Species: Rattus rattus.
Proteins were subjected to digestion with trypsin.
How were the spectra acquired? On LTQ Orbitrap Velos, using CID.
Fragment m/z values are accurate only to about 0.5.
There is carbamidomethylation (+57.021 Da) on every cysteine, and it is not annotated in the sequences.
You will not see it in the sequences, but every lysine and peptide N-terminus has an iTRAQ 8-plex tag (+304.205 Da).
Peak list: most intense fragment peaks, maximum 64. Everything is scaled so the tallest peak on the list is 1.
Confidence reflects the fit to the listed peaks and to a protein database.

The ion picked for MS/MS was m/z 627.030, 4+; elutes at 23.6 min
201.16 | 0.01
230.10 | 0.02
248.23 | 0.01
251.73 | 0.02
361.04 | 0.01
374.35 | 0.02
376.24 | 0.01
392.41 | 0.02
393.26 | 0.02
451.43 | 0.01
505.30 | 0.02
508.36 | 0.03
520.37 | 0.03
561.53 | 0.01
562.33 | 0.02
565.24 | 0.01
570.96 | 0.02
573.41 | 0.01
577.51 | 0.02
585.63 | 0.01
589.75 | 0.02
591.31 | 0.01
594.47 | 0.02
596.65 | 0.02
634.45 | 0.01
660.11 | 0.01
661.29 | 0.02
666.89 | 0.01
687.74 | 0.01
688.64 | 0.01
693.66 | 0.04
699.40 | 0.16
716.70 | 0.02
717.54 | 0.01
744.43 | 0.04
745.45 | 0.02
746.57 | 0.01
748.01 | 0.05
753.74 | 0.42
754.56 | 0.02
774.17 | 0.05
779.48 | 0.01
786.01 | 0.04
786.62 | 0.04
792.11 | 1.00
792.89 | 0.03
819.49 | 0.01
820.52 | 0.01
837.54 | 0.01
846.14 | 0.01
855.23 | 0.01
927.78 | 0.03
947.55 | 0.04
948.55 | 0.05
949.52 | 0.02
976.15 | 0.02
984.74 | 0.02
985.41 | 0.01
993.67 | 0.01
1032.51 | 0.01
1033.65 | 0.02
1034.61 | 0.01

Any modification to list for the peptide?
No, there is none to report.

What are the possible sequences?
SQGGYDRYSGGNYRDNYDN (confidence 0.99)

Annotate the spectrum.
520.37 b2, 594.47 y10^2, 699.40 b16^3 or y18-H2O^3, 753.74 b17^3, 774.17 b12^2, 792.11 b18^3

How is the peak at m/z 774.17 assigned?
m/z 774.17 is labelled b12^2, which refers to the first 12 residues (SQGGYDRYSGGN), charge 2+.

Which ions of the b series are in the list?
b2, b12, b17 and b18.

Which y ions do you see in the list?
y10.